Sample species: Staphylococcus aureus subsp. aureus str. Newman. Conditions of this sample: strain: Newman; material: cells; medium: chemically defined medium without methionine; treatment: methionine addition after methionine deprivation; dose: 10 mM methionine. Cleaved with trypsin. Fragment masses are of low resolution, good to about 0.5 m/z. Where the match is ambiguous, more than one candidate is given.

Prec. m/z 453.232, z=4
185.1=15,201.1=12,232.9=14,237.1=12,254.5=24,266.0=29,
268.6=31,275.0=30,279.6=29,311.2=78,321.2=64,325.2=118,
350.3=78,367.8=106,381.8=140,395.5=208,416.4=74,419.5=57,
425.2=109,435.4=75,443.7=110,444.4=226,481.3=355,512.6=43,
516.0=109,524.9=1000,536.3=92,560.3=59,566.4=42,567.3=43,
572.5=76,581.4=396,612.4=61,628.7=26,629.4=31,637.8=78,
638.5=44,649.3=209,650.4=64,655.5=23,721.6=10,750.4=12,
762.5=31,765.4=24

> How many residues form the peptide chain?
Number of residues: 15.

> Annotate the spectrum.
y1 at 185.1 | b2 at 275.0 | b5 2+ at 325.2 | b6 2+ at 381.8 | b7 2+ at 425.2 | y8 2+ at 481.3 | y9-H2O 2+ at 516.0 | y9 2+ at 524.9 | b4 at 536.3 | y10 2+ at 581.4 | y11 2+ at 637.8 | b5 at 649.3 | b5 isotope at 650.4 | b6 at 762.5 | y6 at 765.4

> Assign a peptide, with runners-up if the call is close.
HHTC[+57.0215]LISPVNHDTIR[+10.0083]
Conf.: 0.99

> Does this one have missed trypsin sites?
The peptide contains none.

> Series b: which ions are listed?
b2, b4, b5, b6 and b7.